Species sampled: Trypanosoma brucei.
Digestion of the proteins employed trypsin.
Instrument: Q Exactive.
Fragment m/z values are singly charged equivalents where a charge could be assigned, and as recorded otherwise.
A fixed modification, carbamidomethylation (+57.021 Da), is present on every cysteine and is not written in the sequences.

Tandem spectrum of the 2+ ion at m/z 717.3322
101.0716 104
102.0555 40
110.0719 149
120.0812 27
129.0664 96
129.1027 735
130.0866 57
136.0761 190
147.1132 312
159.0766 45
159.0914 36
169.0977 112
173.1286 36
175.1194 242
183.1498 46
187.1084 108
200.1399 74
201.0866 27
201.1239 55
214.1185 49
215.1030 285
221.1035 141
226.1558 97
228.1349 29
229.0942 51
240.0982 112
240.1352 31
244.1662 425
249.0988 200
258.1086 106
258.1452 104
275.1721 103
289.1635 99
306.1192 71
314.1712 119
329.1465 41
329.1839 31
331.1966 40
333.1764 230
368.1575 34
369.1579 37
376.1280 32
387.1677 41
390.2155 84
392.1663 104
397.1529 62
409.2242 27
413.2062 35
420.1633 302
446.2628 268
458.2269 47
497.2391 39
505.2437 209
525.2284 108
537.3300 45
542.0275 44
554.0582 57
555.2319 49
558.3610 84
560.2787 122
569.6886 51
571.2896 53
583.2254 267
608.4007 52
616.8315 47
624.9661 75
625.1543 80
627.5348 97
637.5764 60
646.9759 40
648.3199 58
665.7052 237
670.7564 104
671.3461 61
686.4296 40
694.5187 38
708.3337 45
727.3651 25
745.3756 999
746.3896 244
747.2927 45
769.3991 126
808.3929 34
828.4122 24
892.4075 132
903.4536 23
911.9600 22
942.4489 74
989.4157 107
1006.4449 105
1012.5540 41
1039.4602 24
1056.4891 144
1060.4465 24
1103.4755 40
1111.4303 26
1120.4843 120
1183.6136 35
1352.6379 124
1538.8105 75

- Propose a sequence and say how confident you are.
  * VDVNNM(ox)PSDLGEK [0.99]

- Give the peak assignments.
  102.0555 = imm(E), 129.1027 = y1-H2O, 130.0866 = y1-NH3, 147.1132 = y1, 187.1084 = a2, 215.1030 = b2, 258.1452 = y2-H2O, 314.1712 = b3, 329.1465 = internal-DVN, 333.1764 = y3, 376.1280 = internal-NNM(ox), 413.2062 = internal-PSDL, 446.2628 = y4, 525.2284 = b5-NH3, 648.3199 = y6, 708.3337 = prec-H2O++, 727.3651 = y7-H2O, 745.3756 = y7, 828.4122 = y8-CH4SO, 892.4075 = y8, 942.4489 = y9-CH4SO, 989.4157 = y9-NH3, 1006.4449 = y9, 1056.4891 = y10-CH4SO, 1103.4755 = y10-NH3, 1120.4843 = y10

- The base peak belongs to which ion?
  The annotation at m/z 745.3756 is y7, which stands for the last 7 residues (PSDLGEK), charge 1+.

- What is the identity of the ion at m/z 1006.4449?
  m/z 1006.4449 corresponds to y9, i.e. the last 9 residues (NMPSDLGEK), charge 1+.